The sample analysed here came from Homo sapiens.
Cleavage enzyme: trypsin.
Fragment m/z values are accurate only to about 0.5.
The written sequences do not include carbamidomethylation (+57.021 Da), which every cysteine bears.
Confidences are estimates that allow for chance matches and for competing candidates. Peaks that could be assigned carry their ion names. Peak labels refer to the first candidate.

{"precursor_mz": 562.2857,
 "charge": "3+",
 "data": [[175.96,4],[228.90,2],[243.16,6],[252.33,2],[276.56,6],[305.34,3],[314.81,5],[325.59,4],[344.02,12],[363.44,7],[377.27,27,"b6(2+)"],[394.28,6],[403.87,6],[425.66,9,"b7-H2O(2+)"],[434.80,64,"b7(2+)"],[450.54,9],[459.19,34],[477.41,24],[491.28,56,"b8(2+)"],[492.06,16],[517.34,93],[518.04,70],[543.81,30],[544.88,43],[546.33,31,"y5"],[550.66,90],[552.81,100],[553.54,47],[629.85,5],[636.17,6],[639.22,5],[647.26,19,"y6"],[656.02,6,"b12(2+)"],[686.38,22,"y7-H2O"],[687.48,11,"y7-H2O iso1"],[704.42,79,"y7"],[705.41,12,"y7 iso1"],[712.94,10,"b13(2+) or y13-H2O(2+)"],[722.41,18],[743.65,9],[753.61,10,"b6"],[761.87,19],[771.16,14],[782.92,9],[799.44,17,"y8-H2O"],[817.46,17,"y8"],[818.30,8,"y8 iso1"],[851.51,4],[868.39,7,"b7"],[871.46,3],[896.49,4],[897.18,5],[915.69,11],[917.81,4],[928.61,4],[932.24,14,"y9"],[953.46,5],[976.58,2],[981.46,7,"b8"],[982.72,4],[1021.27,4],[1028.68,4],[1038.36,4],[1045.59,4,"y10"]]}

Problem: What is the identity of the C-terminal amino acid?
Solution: Lysine [K].

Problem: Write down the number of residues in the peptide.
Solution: 15 amino acid residues.

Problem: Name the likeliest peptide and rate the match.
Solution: NKHIM[Oxidation]IDLGTGNNNK (0.99)